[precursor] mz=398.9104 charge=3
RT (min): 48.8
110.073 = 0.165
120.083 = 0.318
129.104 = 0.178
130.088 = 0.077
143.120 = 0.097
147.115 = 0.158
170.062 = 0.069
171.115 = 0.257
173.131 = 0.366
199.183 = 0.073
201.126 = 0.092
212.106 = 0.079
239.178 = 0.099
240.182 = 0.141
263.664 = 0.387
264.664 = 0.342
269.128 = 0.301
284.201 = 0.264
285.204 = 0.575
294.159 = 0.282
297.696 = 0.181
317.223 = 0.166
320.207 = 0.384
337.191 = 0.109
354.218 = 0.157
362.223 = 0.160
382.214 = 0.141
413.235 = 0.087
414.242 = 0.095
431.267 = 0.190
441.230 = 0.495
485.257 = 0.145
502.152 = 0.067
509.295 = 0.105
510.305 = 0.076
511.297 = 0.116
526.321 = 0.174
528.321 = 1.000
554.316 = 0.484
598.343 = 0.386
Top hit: GVHFILPNGIK
Reliability: 99%
Explained intensity: 58%
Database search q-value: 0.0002
Protein: Mannose-6-phosphate isomerase (manA, A0AAW8R8Z0)
Protein positions: 290-300
Species: Carnobacterium divergens
Order not fixed by the main ion series: G1-H3, G9-I10
Peak annotations:
110.073: immonium H
120.083: immonium F
129.104: a2
130.088: y1-NH3
143.120: internal GI-CO
147.115: y1
171.115: internal GI
212.106: internal PN
264.664: y5++
269.128: internal PNG
294.159: b3
317.223: y3
382.214: internal LPNG
413.235: a4
414.242: y4-NH3
431.267: y4
441.230: b4
511.297: y5-NH3
526.321: a5
528.321: y5
554.316: b5

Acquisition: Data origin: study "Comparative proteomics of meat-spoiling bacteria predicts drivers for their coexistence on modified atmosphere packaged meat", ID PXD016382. Digest: trypsin. The spectra come from Q Exactive HF-X, and fragmentation was by HCD.